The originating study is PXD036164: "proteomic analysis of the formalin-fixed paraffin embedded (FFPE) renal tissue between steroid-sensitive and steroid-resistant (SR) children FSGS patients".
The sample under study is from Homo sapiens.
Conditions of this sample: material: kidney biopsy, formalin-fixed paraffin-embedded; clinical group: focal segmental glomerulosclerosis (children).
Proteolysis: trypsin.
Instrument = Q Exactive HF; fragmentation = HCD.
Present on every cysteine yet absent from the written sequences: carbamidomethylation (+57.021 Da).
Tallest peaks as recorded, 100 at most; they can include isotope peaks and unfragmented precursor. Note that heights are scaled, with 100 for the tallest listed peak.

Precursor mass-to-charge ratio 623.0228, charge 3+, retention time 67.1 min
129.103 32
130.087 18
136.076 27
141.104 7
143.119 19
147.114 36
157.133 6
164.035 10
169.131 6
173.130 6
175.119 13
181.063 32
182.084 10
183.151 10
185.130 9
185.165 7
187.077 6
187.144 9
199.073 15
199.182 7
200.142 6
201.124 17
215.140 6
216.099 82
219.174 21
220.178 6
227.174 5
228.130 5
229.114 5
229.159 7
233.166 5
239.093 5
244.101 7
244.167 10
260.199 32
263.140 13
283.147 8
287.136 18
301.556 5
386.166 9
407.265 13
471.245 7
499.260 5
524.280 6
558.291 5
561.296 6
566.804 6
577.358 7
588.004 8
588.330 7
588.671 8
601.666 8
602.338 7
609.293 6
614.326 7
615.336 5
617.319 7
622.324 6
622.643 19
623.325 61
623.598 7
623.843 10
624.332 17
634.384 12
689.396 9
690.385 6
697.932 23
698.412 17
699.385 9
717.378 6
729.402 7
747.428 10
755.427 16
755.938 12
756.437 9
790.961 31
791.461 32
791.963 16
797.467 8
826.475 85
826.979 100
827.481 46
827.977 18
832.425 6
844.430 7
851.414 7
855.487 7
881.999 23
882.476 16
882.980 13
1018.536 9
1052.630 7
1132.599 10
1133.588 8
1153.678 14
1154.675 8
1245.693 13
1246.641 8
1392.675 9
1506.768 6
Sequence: SQAADQITK(me)LYNLFLK, probable, 85%
Calculated monoisotopic mass: 1866.0251 Da | Precursor error: +11.5 ppm | Share of listed intensity explained: 53% | From protein: Succinate--CoA ligase [GDP-forming] subunit beta, mitochondrial (SUCLG2, Q96I99) | Residues: 219-234 | Taxon: Homo sapiens
What each peak is:
| m/z | ion |
|---|---|
| 129.103 | y1-H2O |
| 130.087 | y1-NH3 |
| 136.076 | imm. Y |
| 147.114 | y1 |
| 187.144 | int(IT-CO) |
| 199.073 | b2-NH3 |
| 215.140 | int(IT) |
| 216.099 | b2 |
| 244.167 | int(TK(me)) |
| 260.199 | y2 |
| 287.136 | b3 |
| 386.166 | int(QAAD) |
| 407.265 | y3 |
| 577.358 | y9++ |
| 617.319 | b11++ |
| 634.384 | y5 |
| 697.932 | y11++ |
| 755.427 | y12++ |
| 790.961 | y13++ |
| 791.461 | y13++ iso1 |
| 791.963 | y13++ iso2 |
| 797.467 | y6 |
| 826.475 | y14++ |
| 826.979 | y14++ iso1 |
| 827.481 | y14++ iso2 |
| 827.977 | y14++ iso3 |
| 881.999 | y15-NH3++ |
| 1052.630 | y8 |
| 1153.678 | y9 |
| 1154.675 | y9 iso1 |